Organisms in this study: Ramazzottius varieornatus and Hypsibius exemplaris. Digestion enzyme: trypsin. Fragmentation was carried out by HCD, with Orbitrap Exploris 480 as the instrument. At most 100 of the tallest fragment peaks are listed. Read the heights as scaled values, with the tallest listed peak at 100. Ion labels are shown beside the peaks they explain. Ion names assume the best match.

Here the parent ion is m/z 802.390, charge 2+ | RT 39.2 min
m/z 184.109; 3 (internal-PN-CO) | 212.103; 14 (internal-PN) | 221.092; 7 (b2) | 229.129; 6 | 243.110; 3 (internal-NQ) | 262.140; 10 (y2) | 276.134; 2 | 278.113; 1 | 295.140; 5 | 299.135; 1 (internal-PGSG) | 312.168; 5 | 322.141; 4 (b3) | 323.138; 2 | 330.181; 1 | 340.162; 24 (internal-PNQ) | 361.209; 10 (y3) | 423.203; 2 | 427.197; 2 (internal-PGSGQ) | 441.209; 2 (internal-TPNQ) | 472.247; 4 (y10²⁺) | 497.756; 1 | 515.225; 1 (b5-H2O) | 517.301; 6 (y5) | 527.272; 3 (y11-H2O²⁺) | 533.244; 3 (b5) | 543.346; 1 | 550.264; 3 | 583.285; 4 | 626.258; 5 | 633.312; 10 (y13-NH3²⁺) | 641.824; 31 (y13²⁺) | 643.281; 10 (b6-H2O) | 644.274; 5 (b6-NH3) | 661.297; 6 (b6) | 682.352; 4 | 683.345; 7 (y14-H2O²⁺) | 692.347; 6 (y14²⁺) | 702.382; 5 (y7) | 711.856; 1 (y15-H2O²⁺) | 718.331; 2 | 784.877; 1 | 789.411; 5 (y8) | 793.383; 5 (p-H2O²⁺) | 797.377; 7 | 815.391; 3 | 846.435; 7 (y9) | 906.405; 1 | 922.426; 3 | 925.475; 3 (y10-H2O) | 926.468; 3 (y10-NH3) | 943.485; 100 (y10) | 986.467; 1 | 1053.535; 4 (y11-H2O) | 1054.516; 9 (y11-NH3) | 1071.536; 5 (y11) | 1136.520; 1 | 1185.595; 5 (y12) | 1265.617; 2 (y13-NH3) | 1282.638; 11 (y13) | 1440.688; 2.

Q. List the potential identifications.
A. YGTPNQPGSGQGVVDK
Reliability: 0.99

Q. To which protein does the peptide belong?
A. Uncharacterized protein (RvY_04694-1, A0A1D1UT55, Ramazzottius varieornatus), residues 161 to 176.

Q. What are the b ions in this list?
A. b2, b3, b5 and b6.

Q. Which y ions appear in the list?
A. y2, y3, y5, y7, y8, y9, y10, y11, y12, y13 and y14.